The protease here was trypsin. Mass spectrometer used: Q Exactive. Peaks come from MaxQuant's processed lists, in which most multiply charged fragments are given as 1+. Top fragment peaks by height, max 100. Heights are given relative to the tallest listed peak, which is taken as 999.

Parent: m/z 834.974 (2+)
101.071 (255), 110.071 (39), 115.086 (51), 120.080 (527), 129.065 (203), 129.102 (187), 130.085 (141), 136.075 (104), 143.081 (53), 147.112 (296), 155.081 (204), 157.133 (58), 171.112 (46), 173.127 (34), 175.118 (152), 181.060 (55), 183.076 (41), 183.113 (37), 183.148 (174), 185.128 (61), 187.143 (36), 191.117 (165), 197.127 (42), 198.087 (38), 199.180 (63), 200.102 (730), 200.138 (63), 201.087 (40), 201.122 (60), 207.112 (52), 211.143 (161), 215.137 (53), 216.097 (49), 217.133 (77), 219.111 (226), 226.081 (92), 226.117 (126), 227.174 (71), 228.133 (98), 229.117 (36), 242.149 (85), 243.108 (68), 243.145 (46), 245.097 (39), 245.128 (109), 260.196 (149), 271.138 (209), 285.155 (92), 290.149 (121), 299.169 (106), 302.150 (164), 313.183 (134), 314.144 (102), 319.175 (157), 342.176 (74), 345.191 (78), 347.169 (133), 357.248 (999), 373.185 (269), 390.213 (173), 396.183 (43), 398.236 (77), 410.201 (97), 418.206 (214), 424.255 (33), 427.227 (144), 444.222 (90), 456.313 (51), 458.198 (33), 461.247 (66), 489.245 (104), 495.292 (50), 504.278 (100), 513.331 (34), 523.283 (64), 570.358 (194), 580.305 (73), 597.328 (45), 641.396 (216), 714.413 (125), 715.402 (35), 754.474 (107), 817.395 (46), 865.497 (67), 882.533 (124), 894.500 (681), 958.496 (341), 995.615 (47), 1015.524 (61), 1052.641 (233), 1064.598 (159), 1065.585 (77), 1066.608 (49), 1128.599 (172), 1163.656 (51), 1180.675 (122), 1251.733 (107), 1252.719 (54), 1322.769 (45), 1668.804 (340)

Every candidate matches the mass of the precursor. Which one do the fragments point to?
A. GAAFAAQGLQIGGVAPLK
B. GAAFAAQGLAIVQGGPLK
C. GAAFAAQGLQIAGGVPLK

C, namely GAAFAAQGLQIAGGVPLK. b and y ions matched to peaks: 15 for A, 13 for B and 18 for C.

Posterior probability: 0.99
Annotation: a2 = 101.071 | imm. F = 120.080 | b2 = 129.065 | y1-H2O = 129.102 | y1-NH3 = 130.085 | y1 = 147.112 | b3 = 200.102 | internal-IAG = 242.149 | y2 = 260.196 | internal-AAQ = 271.138 | internal-AGGV = 285.155 | internal-AAF = 290.149 | internal-QGL = 299.169 | internal-QIA = 313.183 | a4 = 319.175 | b4 = 347.169 | y3 = 357.248 | a5 = 390.213 | b5 = 418.206 | internal-QGLQ = 427.227 | y4 = 456.313 | a6 = 461.247 | b6 = 489.245 | y5 = 513.331 | y6 = 570.358 | y7 = 641.396 | y8 = 754.474 | y9 = 882.533 | y10 = 995.615 | y11 = 1052.641 | y13 = 1251.733 | y14 = 1322.769